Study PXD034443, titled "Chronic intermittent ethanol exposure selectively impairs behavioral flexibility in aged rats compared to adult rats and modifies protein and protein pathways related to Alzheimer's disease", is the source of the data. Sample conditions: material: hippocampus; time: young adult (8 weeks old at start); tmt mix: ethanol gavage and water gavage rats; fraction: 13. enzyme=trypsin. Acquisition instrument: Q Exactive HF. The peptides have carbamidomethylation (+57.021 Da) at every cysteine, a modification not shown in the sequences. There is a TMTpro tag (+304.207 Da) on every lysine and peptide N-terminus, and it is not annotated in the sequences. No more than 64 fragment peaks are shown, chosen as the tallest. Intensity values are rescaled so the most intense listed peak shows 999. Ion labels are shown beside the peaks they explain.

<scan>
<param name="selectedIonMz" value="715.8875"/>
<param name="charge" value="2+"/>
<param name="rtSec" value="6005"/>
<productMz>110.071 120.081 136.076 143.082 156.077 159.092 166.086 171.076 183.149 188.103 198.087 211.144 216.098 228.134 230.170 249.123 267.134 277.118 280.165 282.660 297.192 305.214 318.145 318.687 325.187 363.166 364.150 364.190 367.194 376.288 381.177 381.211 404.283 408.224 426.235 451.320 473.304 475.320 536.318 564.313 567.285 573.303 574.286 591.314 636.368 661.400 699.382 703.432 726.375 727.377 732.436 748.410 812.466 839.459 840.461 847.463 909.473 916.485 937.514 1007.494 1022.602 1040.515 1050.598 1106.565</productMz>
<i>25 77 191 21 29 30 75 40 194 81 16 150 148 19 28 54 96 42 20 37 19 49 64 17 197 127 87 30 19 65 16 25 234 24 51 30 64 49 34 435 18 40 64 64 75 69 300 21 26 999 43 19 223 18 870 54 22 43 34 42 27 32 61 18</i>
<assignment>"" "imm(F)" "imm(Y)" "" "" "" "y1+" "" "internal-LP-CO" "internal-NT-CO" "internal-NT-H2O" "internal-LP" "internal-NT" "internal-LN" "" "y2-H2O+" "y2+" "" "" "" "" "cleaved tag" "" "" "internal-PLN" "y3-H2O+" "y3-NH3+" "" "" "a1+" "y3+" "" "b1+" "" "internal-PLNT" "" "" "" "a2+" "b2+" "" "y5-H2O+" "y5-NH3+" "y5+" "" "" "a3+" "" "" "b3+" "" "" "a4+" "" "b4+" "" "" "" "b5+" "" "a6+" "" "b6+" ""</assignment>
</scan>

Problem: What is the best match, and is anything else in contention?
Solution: VCYLPLNTF [99%]

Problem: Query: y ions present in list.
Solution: y1, y2, y3 and y5.

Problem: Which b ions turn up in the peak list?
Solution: b1, b2, b3, b4, b5 and b6.